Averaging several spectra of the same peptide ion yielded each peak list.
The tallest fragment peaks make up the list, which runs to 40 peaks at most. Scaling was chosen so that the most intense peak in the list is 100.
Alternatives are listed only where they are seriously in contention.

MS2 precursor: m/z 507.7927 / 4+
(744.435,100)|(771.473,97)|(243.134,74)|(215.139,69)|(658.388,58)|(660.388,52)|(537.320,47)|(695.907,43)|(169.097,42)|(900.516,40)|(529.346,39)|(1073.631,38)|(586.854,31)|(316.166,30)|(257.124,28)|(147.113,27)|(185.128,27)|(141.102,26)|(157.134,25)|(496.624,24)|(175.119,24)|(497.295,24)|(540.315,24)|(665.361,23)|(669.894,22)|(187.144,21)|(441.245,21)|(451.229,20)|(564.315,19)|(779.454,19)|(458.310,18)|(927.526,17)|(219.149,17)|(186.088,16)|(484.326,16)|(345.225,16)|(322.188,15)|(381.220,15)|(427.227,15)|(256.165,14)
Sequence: IAAANVPAFVSGK[+58.0055]ALKDAVK
Conf.: 90%
Monoisotopic mass: 2027.1415 Da | Intensity explained: 11% | Cleavages seen: 5 of 19 | Protein: DNA-binding protein HU-alpha (hupA, P0ACF0) | Stretches of unproven order: I1-A2, A4-N5, P7-V19
Peaks accounted for: 147.113 is y1; 185.128 is b2; 256.165 is b3; 441.245 is b5; 540.315 is b6; 157.134 is a2

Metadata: Sample organism: Escherichia coli. Fragmentation was done with HCD.